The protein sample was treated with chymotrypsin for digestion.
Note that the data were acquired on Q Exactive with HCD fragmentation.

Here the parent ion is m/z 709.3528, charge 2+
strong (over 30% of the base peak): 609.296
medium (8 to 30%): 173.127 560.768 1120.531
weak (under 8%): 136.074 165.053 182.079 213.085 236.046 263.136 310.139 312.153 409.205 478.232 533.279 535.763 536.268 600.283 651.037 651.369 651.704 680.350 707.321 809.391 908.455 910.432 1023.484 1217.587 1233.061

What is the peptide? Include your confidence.
SLPPDVEFNRPF, near certain

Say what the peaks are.
173.13,a2
213.09,int(PD)
263.14,y2
310.14,int(PPD)
312.15,int(PDV)
409.21,int(PPDV)
533.28,y4
560.77,y9++
600.28,y10-H2O++
609.30,y10++
680.35,y5
809.39,y6
908.46,y7
1023.48,y8
1120.53,y9
1217.59,y10